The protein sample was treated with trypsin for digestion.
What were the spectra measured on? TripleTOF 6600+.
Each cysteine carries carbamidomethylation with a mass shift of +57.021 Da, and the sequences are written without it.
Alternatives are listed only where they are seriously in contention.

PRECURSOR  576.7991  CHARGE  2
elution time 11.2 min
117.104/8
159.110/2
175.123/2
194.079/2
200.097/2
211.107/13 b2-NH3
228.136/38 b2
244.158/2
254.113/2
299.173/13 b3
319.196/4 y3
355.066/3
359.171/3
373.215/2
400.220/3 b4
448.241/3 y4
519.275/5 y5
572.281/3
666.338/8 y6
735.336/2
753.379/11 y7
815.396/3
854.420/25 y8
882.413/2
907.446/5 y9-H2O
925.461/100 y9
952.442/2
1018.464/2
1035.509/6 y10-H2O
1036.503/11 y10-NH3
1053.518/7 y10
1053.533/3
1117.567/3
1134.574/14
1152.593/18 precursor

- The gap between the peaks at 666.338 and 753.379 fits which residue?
  For a gap of 87.041, the match is serine (S), with residue mass 87.032.

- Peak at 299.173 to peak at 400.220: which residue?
  The interval measures 101.047 and matches threonine (T), residue mass 101.048.

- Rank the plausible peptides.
  VQATSFAEATK
Confidence: 99%
Could also be: -

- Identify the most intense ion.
  m/z 925.461 is assigned as y9, that is, the last 9 residues (ATSFAEATK), charge 1+.

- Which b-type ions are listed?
  b2, b3 and b4.

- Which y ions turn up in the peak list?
  y3, y4, y5, y6, y7, y8, y9 and y10.

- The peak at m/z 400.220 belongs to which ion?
  Peak m/z 400.220 -> b4: the first 4 residues (VQAT), charge 1+.